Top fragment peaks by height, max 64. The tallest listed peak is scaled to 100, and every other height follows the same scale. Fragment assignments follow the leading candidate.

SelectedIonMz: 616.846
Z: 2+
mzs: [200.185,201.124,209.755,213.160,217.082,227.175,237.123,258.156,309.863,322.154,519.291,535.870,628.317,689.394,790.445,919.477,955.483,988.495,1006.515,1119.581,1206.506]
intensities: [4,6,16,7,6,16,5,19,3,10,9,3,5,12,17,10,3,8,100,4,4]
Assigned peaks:
  519.291 y5
  689.394 y7
  790.445 y8
  919.477 y9
  1006.515 y10
  1119.581 y11
  227.175 b2
  988.495 y10-H2O
  201.124 int(IS)
  217.082 int(SE)
Plausible peptides: {"IISETGISSGIR": "99%"}
Chemical formula: C52H93N15O19 | Monoisotopic mass: 1231.6772 Da | Explained intensity: 70% | Protein match: Alanine--tRNA ligase (alaS, B1XP68) | Observed mass: 1231.677 Da | Order not shown by the fragments: G6-I7, S8-R12

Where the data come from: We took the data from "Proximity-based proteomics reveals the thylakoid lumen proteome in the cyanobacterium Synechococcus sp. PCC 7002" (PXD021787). Species in the dataset: Synechococcus sp. and Picosynechococcus sp. PCC 7002. The sample: strain: PCC 7002; material: cells; medium: A+ medium, 37 °C, continuous light; treatment: biotin-phenol 2.5 mM 30 min then H2O2 10 mM 1 min (APEX2 labelling); extract: streptavidin enrichment of biotinylated proteins, on-bead trypsin digest. Digestion of the proteins employed trypsin. Recorded on Q Exactive HF-X. Fragment m/z values are singly charged equivalents where a charge could be assigned, and as recorded otherwise.